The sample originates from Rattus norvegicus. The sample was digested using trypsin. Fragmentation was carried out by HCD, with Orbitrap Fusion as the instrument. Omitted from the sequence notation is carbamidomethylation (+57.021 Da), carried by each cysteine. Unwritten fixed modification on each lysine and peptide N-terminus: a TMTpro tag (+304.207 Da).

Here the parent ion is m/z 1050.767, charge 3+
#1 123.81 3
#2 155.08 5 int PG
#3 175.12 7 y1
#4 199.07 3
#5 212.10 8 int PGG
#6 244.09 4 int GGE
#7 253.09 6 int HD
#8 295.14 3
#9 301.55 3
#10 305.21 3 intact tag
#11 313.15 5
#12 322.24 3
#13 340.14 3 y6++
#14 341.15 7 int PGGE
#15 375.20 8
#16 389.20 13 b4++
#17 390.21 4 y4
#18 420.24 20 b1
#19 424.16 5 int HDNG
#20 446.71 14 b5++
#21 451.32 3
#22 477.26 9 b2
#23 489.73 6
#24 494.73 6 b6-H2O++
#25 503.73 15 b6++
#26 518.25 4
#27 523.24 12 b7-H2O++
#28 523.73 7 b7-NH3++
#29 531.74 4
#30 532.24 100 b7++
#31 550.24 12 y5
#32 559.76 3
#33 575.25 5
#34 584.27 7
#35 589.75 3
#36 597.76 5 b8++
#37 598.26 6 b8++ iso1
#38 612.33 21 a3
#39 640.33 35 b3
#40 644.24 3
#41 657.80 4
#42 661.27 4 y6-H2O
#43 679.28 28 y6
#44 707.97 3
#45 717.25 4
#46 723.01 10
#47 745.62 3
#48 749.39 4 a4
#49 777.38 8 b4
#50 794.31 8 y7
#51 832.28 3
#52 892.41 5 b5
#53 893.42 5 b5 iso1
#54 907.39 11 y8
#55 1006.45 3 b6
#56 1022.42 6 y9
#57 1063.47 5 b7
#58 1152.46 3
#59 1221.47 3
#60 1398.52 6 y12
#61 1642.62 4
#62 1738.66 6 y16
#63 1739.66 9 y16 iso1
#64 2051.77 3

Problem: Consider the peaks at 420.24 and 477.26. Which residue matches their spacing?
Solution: The residue mass of glycine (G) is 57.02, which matches the gap of 57.02.

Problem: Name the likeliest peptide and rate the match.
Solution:
1) DGYHDNGMFAPGGESCEDIDECGTGR [secure]

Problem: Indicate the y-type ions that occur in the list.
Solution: y1, y4, y5, y6, y7, y8, y9, y12 and y16.

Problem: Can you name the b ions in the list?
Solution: b1, b2, b3, b4, b5, b6, b7 and b8.

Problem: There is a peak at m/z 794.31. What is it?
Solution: Identity of m/z 794.31: y7 - the last 7 residues (DECGTGR), charge 1+.